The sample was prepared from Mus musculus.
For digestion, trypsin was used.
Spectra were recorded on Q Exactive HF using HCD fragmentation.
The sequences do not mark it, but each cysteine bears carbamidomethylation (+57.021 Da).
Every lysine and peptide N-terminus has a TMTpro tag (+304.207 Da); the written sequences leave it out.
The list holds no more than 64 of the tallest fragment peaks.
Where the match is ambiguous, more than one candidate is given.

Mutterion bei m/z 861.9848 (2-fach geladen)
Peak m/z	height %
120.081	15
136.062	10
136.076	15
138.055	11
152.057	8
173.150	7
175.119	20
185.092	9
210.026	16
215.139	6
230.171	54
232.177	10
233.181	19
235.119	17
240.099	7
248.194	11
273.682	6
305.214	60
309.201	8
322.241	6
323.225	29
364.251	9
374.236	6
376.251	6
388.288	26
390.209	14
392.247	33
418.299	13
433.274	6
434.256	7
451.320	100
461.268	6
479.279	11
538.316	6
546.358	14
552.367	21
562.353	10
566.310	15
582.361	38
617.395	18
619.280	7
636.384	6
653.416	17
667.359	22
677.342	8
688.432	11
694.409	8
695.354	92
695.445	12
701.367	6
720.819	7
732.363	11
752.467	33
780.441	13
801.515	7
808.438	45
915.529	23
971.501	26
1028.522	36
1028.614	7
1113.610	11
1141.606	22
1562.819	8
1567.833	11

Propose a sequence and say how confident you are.
- SSSEIYGLMK (prob. 99%)

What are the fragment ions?
- y1 +K, 451.32
- y2 +M, 582.36
- y3 +L, 695.45
- y4 +G, 752.47
- y5 +Y, 915.53
- y6 +I, 1028.61
- b1 +S, 392.25
- b2 +S, 479.28
- b3 +S, 566.31
- b4 +E, 695.35
- b5 +I, 808.44
- b6 +Y, 971.50
- b7 +G, 1028.52
- b8 +L, 1141.61
- b2-18, 461.27
- b4-18, 677.34
- a1, 364.25
- a3, 538.32
- a4, 667.36
- a5, 780.44
- a8, 1113.61
- Imm-Y, 136.08
- cleaved tag, 305.21

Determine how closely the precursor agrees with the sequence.
The expected m/z is 861.9832, making the error +1.8 ppm.

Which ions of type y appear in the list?
y1, y2, y3, y4, y5 and y6.

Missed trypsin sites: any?
No missed sites.

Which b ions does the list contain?
b1, b2, b3, b4, b5, b6, b7 and b8.